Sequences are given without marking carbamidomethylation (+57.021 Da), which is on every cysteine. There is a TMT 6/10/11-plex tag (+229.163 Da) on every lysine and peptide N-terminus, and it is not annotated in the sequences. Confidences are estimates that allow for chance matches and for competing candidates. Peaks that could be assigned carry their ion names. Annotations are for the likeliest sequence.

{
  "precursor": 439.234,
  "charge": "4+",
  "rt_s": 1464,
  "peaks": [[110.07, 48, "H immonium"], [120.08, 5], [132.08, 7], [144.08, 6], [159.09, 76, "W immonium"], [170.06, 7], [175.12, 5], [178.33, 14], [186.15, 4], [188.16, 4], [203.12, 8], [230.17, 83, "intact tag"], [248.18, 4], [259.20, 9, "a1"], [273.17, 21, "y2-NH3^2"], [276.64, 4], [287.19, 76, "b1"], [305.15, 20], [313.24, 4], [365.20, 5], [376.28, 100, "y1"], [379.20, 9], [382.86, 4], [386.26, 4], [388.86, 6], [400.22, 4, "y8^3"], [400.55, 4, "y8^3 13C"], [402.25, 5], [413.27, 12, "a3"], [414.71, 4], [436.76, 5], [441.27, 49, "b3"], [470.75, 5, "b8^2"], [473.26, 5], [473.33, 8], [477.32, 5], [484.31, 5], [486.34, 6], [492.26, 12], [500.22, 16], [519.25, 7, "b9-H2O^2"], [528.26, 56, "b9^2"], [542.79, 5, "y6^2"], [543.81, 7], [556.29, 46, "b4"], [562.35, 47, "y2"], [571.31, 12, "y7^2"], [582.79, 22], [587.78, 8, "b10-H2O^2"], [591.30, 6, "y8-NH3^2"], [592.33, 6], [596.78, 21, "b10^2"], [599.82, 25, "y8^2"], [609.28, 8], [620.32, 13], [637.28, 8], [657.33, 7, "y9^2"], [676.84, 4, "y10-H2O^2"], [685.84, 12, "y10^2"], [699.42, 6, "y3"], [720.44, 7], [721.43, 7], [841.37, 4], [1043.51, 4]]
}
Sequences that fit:
  GPGDGGNRDHWK	0.99
Backbone bonds with an ion: 10 of 11; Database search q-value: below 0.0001; From protein: Eukaryotic translation initiation factor 4B (EIF4B, P23588); Position in protein: 546-557; Neutral mass: 1752.907 Da; Residues whose order the peaks leave open: N7-R8

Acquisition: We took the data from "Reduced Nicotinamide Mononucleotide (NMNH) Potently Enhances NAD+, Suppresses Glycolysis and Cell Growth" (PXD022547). This one is from Homo sapiens. Sample details: material: cultured cells. Protease used: trypsin. Run on Orbitrap Fusion Lumos, fragmented with HCD.